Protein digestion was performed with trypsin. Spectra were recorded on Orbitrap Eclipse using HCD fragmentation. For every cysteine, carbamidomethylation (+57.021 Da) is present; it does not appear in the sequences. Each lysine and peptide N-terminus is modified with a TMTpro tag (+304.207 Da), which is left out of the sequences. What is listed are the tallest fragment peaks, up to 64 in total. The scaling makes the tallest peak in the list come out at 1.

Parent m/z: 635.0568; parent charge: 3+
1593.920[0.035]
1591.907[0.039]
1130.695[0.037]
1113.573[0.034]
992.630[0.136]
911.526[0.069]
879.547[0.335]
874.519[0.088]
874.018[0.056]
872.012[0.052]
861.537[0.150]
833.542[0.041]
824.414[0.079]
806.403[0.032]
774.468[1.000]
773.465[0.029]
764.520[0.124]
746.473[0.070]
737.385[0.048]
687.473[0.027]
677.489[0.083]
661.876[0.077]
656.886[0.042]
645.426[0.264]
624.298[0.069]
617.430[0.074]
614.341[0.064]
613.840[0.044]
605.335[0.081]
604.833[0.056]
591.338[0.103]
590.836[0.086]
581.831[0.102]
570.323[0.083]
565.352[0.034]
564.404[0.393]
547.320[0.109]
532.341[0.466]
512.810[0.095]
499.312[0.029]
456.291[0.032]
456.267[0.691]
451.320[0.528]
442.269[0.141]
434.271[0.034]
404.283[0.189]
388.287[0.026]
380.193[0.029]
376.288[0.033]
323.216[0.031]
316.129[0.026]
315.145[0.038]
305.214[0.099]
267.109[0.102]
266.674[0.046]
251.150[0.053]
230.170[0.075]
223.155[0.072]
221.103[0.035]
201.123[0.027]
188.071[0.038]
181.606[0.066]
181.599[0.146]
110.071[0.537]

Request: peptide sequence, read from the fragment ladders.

Converting the precursor at m/z 635.0568 (3+) to neutral mass gives 1902.149 Da.

From a start of water plus a proton (19.018), the y ions read from the C-terminal end:
y1 451.320: +432.302 = K(+304.21)
y2 564.404: +113.084 = L/I
y3 677.489: +113.085 = L/I
y4 764.520: +87.031 = S
y5 879.547: +115.027 = tentatively D
y6 992.630: +113.083 = L/I
Remaining mass between the last y ion and MH+: 910.53 = an unresolved gap

b-ion series, N-terminus onward, starting at 1.007 (a proton):
b1 404.283: +403.276 = V with the terminal +304.21
b2 532.341: +128.058 = Q
b3 645.426: +113.085 = L/I
b4 774.468: +129.042 = E
b5 911.526: +137.058 = H

These singly charged ions give only part of the sequence: VQLEHL[115.027 Da]SLLK. Read L as L or I.

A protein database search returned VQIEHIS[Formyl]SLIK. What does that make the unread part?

S[Formyl] weighs 115.027, for the gap of 115.027.
Its calculated mass is 1902.144 Da, and the precursor gives 1902.149.

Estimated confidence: 0.90
Interpreted peaks: y1 = 451.320 | y2 = 564.404 | y3 = 677.489 | y4 = 764.520 | y5 = 879.547 | y6 = 992.630 | y7++ = 565.352 | b1 = 404.283 | b2 = 532.341 | b3 = 645.426 | b4 = 774.468 | b5 = 911.526 | b5++ = 456.267 | b6++ = 512.810 | b7++ = 570.323 | b8++ = 613.840 | y5-H2O = 861.537 | b8-H2O++ = 604.833 | a1 = 376.288 | a3 = 617.430 | a4 = 746.473 | internal-SL = 201.123 | internal-HI-CO = 223.155 | internal-HI = 251.150 | internal-EH = 267.109 | internal-IEH = 380.193 | Imm-H = 110.071 | cleaved tag = 305.214 | b8-H2O++ isotope = 605.335 | b8++ isotope = 614.341